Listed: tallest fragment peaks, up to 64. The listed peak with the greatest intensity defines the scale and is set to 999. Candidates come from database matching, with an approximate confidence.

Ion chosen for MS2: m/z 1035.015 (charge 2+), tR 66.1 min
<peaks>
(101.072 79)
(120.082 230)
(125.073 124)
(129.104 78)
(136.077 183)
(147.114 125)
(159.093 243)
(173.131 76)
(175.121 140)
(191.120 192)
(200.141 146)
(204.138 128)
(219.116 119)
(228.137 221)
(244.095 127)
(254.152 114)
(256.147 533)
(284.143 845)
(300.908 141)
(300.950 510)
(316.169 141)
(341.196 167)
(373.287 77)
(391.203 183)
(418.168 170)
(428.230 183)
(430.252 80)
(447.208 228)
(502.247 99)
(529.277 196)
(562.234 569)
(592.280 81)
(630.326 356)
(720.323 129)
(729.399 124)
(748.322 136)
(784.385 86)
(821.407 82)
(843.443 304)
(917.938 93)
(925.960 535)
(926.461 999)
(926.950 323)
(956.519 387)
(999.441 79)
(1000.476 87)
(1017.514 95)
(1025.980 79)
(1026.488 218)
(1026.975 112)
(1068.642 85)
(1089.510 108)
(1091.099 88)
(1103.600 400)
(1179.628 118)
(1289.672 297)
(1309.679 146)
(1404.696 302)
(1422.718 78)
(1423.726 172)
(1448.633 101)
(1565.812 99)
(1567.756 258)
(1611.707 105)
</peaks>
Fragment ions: F immonium at 120.082; y1-H2O at 129.104; Y immonium at 136.077; y1 at 147.114; W immonium at 159.093; a2 at 191.120; int LN-CO at 200.141; y2 at 204.138; b2 at 219.116; int LN at 228.137; int PW-CO at 256.147; int PW at 284.143; b3 at 316.169; y3 at 341.196; y4 at 428.230; int PWY at 447.208; b4 at 502.247; y5 at 529.277; int PWYD at 562.234; y6 at 630.326; y7 at 729.399; int PWYDW at 748.322; y13++ at 784.385; y8 at 843.443; y15++ at 925.960; y15++ 13C at 926.461; y9 at 956.519; parent-H2O++ at 1025.980; parent-NH3++ at 1026.488; y10 at 1103.600; y11 at 1289.672; y12 at 1404.696; y13 at 1567.756
Proposed sequence: AFPWYDWFLNVTTSHGK
Match confidence: confident
Mods: none
Elemental formula: C101H133N23O25
Calculated monoisotopic mass: 2067.9843 Da
Matched intensity: 69%
Bonds covered: 15 of 16
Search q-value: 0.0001
Observed mass: 2068.015 Da

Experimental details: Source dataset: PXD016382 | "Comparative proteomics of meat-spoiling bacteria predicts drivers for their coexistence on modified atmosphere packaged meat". Sample details: material: bacterial cells; medium: meat simulation medium; time: exponential growth phase. Proteolysis was carried out with trypsin. Setup: Q Exactive HF-X, HCD.